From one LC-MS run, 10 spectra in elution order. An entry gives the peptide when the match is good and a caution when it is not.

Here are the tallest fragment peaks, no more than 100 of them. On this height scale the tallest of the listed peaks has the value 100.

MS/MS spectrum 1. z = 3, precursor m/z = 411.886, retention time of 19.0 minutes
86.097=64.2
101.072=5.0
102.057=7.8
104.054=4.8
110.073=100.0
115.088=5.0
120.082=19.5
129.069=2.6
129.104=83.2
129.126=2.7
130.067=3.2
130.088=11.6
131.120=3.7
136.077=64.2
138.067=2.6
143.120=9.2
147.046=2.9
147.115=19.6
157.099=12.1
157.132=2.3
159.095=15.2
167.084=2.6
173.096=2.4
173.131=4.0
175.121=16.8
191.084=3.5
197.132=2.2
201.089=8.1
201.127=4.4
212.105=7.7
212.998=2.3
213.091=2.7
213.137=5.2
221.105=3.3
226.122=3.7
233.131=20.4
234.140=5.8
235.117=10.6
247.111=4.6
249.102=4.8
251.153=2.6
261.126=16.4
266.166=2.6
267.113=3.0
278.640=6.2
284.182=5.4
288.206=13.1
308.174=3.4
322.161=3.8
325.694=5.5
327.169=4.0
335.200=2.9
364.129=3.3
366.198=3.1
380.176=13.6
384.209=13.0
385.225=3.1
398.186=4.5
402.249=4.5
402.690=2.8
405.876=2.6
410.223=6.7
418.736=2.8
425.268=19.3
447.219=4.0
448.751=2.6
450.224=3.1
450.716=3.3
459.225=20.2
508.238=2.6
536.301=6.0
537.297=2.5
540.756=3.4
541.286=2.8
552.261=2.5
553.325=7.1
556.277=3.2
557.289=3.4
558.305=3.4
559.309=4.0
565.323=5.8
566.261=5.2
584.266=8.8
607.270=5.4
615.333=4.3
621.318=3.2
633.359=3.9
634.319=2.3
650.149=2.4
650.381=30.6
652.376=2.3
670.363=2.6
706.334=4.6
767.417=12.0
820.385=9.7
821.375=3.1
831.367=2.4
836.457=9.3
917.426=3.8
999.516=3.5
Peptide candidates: {"HPYWPQHLR": "99%"}
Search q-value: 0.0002
Stretches of unproven order: none
Peak labels: 175.121 -> y1, 288.206 -> y2, 425.268 -> y3, 213.137 -> y3^2+, 553.325 -> y4, 650.381 -> y5, 325.694 -> y5^2+, 836.457 -> y6, 418.736 -> y6^2+, 999.516 -> y7, 366.198 -> y8^3+, 235.117 -> b2, 398.186 -> b3, 584.266 -> b4, 536.301 -> y4-17, 633.359 -> y5-17, 410.223 -> y6-17^2+, 380.176 -> b3-18, 566.261 -> b4-18, 405.876 -> parent-18^3+, 226.122 -> PQ internal, 233.131 -> PY-28 internal, 251.153 -> HL internal, 261.126 -> PY internal, 86.097 -> immonium L/I, 101.072 -> immonium Q, 110.073 -> immonium H, 136.077 -> immonium Y, 159.095 -> immonium W

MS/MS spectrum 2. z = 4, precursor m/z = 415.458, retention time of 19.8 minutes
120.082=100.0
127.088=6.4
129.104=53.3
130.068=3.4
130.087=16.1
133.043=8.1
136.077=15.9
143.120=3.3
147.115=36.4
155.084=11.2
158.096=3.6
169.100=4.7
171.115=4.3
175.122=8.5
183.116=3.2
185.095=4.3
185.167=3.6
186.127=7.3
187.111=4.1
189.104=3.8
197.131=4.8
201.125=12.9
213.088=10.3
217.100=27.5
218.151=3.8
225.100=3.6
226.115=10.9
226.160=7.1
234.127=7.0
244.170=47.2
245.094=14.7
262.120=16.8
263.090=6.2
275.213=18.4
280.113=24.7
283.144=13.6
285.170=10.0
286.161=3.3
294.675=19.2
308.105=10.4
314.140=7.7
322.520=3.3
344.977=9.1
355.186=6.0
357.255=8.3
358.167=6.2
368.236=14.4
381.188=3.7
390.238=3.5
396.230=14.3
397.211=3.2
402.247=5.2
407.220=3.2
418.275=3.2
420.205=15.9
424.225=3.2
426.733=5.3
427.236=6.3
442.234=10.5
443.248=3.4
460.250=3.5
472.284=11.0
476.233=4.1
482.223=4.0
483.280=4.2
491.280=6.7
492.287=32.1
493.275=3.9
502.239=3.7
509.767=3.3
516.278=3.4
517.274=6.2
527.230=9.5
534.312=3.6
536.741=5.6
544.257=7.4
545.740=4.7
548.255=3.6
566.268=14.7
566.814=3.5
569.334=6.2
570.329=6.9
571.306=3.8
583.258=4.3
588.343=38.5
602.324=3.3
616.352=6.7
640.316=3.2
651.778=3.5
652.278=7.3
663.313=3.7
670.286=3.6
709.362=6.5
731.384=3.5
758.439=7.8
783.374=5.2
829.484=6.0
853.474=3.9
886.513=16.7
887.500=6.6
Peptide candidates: {"C(cam)FLSHKDDSPDLPK": "85%", "something else": "15%"}
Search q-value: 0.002
Stretches of unproven order: C1-F2, L3-S9
Peak labels: 147.115 -> y1, 244.170 -> y2, 357.255 -> y3, 472.284 -> y4, 569.334 -> y5, 285.170 -> y5^2+, 308.105 -> b2, 545.740 -> b9^2+, 651.778 -> b11^2+, 129.104 -> y1-18, 130.087 -> y1-17, 314.140 -> b5-18^2+, 536.741 -> b9-18^2+, 133.043 -> a1, 280.113 -> a2, 120.082 -> immonium F

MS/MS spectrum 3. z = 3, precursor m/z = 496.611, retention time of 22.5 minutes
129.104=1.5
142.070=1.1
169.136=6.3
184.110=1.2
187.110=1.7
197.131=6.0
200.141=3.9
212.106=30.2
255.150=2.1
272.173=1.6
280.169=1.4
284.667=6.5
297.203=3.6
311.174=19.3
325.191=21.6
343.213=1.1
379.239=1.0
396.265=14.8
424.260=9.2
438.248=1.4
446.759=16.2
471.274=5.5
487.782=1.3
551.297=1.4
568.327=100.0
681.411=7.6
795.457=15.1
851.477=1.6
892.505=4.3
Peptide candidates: no peptide assigned

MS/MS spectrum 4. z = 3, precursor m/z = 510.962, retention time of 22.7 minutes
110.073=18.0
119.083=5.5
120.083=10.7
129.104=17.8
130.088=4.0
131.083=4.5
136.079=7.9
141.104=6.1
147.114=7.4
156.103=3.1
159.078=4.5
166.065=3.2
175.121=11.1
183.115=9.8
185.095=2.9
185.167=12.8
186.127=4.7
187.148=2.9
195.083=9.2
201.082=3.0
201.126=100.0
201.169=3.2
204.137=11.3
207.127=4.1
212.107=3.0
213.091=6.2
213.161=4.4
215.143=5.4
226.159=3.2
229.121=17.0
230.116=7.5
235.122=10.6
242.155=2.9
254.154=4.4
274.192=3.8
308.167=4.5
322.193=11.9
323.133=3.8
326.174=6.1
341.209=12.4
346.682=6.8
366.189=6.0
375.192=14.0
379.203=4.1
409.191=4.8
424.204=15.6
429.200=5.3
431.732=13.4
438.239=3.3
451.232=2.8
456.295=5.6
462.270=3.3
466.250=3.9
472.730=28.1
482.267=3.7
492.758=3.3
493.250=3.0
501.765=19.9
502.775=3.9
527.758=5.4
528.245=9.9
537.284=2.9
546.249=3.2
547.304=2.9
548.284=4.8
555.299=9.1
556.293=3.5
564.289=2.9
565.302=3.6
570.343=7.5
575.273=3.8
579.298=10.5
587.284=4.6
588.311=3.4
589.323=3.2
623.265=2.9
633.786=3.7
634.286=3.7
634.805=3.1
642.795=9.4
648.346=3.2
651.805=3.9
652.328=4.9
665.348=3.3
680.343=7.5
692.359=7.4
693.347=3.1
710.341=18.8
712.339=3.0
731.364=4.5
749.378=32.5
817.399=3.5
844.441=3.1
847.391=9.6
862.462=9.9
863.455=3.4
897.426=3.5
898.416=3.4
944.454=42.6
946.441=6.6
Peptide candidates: {"EHRPASALVNPLAR": "60%", "something else": "40%"}
Peak labels: 175.121 -> y1, 456.295 -> y4, 570.343 -> y5, 212.107 -> b3^2+, 749.378 -> b7, 375.192 -> b7^2+, 862.462 -> b8, 431.732 -> b8^2+, 462.270 -> y9-17^2+, 731.364 -> b7-18, 366.189 -> b7-18^2+, 844.441 -> b8-18, 110.073 -> immonium H

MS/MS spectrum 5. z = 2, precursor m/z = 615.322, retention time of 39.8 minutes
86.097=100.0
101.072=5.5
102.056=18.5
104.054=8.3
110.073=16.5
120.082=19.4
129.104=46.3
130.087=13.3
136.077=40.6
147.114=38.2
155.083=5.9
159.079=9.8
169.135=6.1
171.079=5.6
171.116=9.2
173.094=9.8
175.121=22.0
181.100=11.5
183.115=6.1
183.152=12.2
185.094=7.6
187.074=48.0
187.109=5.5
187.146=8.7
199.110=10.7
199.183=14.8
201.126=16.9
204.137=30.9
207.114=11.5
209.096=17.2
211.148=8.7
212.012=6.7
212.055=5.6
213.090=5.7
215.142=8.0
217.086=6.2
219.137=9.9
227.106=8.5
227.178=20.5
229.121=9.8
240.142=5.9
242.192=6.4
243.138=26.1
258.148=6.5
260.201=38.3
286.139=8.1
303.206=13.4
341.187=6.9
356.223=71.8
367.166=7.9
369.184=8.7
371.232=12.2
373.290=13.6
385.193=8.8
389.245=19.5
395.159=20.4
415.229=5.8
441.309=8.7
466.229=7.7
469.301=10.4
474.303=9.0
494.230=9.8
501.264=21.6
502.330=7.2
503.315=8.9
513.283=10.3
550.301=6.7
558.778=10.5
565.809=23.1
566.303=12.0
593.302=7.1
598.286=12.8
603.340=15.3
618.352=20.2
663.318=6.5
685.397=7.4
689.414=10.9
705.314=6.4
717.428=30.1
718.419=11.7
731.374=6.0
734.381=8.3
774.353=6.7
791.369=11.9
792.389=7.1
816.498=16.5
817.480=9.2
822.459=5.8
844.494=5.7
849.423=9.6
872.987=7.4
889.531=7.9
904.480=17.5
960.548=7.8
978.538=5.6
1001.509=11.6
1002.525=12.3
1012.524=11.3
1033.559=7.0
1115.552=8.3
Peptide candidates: {"IDPLQNLC(cam)EK": "75%", "something else": "25%"}
Peak labels: 147.114 -> y1, 663.318 -> y5, 791.369 -> y6, 1001.509 -> y8, 501.264 -> y8^2+, 558.778 -> y9^2+, 229.121 -> b2, 129.104 -> y1-18, 130.087 -> y1-17, 258.148 -> y2-18, 774.353 -> y6-17, 550.301 -> b5-17, 201.126 -> a2, 86.097 -> immonium L/I, 101.072 -> immonium Q, 102.056 -> immonium E

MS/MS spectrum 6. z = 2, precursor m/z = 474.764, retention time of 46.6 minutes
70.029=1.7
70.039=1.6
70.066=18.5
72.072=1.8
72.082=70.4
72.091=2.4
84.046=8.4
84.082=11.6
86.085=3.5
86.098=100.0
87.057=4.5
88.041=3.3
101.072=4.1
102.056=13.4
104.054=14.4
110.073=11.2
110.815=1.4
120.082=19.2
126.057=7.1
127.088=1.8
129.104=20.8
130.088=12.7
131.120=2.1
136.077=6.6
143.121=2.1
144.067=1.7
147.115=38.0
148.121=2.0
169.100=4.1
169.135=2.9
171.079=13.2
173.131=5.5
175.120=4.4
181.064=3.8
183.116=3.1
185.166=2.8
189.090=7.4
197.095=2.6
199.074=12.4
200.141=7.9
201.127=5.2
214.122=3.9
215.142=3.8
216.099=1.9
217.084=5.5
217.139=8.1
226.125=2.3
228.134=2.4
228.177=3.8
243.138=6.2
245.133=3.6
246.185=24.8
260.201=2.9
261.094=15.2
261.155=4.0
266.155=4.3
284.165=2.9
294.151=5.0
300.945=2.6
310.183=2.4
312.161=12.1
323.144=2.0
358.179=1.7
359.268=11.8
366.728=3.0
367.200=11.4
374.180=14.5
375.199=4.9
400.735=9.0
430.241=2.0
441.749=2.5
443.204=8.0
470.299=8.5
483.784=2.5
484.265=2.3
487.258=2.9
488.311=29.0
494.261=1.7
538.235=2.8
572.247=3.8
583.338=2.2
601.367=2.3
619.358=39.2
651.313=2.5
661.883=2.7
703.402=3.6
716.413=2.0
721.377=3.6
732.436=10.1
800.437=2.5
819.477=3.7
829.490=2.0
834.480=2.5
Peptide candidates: {"ESLMEIVK": "99%"}
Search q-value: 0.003
Stretches of unproven order: none
Peak labels: 147.115 -> y1, 246.185 -> y2, 359.268 -> y3, 488.311 -> y4, 619.358 -> y5, 310.183 -> y5^2+, 732.436 -> y6, 366.728 -> y6^2+, 819.477 -> y7, 217.084 -> b2, 129.104 -> y1-18, 130.088 -> y1-17, 470.299 -> y4-18, 199.074 -> b2-18, 312.161 -> b3-18, 443.204 -> b4-18, 572.247 -> b5-18, 102.056 -> a1, 189.090 -> a2, 173.131 -> SL-28 internal, 183.116 -> SL-18 internal, 201.127 -> SL internal, 215.142 -> EI-28 internal, 243.138 -> EI internal, 261.094 -> ME internal, 374.180 -> LME internal, 72.082 -> immonium V, 84.046 -> immonium E-18, 84.082 -> immonium K-17, 86.098 -> immonium L/I, 104.054 -> immonium M

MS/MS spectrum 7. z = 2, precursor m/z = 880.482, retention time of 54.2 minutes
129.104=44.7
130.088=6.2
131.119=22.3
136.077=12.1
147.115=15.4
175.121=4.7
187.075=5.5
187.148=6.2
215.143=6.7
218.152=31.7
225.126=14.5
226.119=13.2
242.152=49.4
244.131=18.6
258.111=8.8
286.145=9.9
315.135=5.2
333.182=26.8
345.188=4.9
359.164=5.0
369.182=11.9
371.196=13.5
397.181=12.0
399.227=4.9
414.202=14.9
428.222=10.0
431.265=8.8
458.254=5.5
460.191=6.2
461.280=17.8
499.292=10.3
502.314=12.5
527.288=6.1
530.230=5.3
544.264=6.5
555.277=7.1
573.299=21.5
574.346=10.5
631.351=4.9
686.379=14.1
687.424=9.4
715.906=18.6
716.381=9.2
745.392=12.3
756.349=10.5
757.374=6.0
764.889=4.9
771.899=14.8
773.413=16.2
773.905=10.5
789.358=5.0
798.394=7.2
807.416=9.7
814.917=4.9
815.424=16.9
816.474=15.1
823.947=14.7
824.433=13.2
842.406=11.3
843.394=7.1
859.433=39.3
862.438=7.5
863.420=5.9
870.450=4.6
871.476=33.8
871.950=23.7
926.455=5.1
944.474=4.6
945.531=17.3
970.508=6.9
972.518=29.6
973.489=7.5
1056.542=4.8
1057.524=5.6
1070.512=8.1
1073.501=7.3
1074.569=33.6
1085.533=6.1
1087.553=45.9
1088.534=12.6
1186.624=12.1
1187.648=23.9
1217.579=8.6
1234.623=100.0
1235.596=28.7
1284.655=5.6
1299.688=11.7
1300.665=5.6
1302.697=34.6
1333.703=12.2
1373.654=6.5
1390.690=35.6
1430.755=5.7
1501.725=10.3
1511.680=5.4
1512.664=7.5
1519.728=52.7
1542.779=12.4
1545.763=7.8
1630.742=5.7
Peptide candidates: {"KISEEN(deam)LLEEVEKAK": "20%", "KISEN(deam)ELLEEVEKAK": "5%", "something else": "75%"}
Peak labels for the first candidate: 147.115 -> y1, 218.152 -> y2, 574.346 -> y5, 945.531 -> y8, 1302.697 -> y11, 458.254 -> b4, 815.424 -> b7, 1057.524 -> b9, 1542.779 -> b13, 771.899 -> b13^2+, 807.416 -> b14^2+, 129.104 -> y1-18, 130.088 -> y1-17, 686.379 -> y6-17, 1284.655 -> y11-18, 1501.725 -> y13-17, 798.394 -> b7-17, 871.476 -> parent-18^2+, 871.950 -> parent-17^2+

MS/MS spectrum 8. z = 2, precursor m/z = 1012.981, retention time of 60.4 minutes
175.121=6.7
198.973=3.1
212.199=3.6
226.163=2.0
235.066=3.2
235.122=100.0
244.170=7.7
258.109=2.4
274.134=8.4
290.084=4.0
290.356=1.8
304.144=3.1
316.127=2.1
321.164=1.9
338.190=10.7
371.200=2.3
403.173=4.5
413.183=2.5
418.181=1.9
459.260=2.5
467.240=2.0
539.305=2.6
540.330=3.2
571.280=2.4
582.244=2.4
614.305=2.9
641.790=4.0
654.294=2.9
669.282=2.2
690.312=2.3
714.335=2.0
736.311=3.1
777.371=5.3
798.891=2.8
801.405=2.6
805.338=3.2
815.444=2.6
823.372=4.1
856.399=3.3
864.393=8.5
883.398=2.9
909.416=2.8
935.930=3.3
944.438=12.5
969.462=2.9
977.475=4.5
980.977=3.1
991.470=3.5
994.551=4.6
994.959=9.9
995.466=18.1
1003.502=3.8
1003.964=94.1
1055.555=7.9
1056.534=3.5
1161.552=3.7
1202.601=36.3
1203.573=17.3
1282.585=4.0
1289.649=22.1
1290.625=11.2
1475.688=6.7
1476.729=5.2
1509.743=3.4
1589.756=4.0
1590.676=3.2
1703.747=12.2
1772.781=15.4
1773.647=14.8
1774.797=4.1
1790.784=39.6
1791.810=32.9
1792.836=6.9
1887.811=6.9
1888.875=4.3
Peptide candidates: {"HPSNNWSPQLSYFEYR": "99%"}
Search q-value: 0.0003
Stretches of unproven order: S3-N4, P8-Q9, F13-E14
Peak labels: 175.121 -> y1, 338.190 -> y2, 614.305 -> y4, 777.371 -> y5, 864.393 -> y6, 977.475 -> y7, 1202.601 -> y9, 1289.649 -> y10, 1475.688 -> y11, 1589.756 -> y12, 1790.784 -> y14, 944.438 -> y15^2+, 235.122 -> b2, 736.311 -> b6, 1161.552 -> b10, 321.164 -> y2-17, 1772.781 -> y14-18, 935.930 -> y15-17^2+, 304.144 -> b3-18, 418.181 -> b4-18, 805.338 -> b7-18, 1003.964 -> parent-18^2+, 316.127 -> SNN internal, 413.183 -> PSNN internal

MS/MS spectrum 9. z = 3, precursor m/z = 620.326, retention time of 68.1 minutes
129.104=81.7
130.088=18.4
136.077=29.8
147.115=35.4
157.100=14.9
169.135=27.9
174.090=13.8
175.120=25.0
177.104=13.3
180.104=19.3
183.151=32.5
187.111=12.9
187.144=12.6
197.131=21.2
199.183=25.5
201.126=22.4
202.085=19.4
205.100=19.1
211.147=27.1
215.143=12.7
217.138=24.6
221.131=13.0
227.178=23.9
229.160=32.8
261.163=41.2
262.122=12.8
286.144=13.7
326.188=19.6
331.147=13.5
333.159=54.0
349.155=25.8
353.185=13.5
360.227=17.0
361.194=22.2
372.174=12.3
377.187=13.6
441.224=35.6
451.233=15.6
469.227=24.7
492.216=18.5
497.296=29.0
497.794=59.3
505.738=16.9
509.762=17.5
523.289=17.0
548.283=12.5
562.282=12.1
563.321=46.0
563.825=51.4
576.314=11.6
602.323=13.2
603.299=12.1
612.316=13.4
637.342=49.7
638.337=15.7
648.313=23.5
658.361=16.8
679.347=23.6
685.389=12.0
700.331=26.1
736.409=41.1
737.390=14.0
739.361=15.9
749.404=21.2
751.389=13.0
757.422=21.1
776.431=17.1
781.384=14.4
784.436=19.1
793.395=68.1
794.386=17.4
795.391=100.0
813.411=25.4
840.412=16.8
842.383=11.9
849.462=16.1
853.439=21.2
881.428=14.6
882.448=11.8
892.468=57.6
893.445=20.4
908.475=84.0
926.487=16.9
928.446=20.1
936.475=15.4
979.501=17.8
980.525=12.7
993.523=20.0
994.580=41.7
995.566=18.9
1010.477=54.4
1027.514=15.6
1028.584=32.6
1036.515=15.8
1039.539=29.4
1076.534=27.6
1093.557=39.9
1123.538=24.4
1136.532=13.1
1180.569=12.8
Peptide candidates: {"PSFHPLSDELVNYVNK": "99%"}
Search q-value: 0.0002
Stretches of unproven order: P1-H4, P5-L6
Peak labels: 147.115 -> y1, 261.163 -> y2, 360.227 -> y3, 523.289 -> y4, 637.342 -> y5, 736.409 -> y6, 1093.557 -> y9, 1180.569 -> y10, 469.227 -> b4, 679.347 -> b6, 881.428 -> b8, 441.224 -> b8^2+, 1010.477 -> b9, 505.738 -> b9^2+, 1123.538 -> b10, 562.282 -> b10^2+, 129.104 -> y1-18, 130.088 -> y1-17, 1076.534 -> y9-17, 638.337 -> y11-18^2+, 157.100 -> a2, 136.077 -> immonium Y

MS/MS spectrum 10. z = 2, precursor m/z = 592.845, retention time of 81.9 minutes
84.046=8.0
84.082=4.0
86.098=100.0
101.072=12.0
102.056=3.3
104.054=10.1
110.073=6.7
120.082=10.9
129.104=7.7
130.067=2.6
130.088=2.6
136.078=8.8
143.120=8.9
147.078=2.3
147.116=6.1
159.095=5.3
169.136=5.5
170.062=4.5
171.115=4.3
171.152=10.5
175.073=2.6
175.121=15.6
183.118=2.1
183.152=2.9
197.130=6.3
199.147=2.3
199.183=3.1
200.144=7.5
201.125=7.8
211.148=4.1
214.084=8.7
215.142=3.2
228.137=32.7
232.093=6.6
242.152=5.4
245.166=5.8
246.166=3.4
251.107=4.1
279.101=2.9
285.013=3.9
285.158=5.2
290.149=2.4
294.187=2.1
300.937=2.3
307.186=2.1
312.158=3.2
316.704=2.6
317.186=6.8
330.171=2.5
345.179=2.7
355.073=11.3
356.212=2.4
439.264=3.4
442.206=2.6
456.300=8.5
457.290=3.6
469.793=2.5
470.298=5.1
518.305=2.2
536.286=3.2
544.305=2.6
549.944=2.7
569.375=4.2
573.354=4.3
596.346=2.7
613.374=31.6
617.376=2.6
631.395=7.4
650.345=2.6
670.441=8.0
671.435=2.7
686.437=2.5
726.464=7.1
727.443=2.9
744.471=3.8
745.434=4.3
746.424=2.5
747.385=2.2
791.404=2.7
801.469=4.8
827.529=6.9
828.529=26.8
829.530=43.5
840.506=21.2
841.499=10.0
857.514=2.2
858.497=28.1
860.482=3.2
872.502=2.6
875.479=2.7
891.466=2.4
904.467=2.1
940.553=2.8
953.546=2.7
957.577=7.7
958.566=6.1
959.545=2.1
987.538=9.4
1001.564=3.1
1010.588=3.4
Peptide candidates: {"SSGINLPLLDR": "99%"}
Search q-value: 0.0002
Stretches of unproven order: P7-L9
Peak labels: 175.121 -> y1, 290.149 -> y2, 613.374 -> y5, 307.186 -> y5^2+, 726.464 -> y6, 840.506 -> y7, 1010.588 -> y9, 175.073 -> b2, 232.093 -> b3, 345.179 -> b4, 596.346 -> y5-17, 214.084 -> b3-18, 147.078 -> a2, 317.186 -> a4, 285.158 -> GIN internal, 86.098 -> immonium L/I

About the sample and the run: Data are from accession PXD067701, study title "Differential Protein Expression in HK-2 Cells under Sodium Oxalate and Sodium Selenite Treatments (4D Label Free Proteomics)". Sample organism: Homo sapiens. Sample details: strain: HK-2; material: cells; treatment: sodium oxalate. Cleaved with trypsin. Instrument used: Q Exactive. Fragmentation used: HCD.